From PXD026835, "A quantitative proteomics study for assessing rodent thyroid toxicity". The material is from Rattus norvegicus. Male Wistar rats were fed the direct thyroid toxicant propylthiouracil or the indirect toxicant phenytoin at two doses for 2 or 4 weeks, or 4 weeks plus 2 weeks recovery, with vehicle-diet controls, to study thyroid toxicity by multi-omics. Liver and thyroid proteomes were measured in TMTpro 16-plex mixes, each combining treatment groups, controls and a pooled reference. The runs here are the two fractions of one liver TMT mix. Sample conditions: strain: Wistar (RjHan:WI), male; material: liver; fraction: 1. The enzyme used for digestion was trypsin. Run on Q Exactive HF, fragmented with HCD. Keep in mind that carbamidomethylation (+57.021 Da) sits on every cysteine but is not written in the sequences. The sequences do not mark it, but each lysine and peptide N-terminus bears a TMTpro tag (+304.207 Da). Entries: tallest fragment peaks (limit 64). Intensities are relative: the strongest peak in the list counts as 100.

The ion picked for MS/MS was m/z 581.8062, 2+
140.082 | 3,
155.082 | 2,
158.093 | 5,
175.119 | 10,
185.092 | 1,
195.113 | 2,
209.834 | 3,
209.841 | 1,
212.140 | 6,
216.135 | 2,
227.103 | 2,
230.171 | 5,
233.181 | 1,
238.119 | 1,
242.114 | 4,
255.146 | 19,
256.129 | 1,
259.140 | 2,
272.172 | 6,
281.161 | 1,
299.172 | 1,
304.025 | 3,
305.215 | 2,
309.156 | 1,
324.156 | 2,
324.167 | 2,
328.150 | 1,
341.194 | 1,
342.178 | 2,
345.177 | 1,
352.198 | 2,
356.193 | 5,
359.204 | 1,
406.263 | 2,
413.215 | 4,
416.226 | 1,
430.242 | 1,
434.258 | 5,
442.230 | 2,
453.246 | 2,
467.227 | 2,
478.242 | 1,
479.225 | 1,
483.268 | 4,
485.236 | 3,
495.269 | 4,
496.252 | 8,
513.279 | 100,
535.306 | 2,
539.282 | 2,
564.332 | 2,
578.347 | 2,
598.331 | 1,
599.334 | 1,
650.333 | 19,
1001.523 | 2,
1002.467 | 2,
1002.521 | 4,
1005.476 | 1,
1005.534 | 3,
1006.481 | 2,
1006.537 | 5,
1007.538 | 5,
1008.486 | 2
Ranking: {"ETDPGSPR": 0.99}
Explained intensity: 65% | Cleavages seen: 7 of 7 | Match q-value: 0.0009 | Protein's organism: Rattus norvegicus | Observed mass: 1161.598 Da
Fragment assignments: y1 175.119; y2 272.172; y3 359.204; y4 416.226; y5 513.279; b1 434.258; b2 535.306; b3 650.333; y1-17 158.093; y2-17 255.146; y3-18 341.194; y3-17 342.178; y5-18 495.269; y5-17 496.252; a1 406.263; int PG 155.082; int SP 185.092; int PGS 242.114; cleaved tag 305.215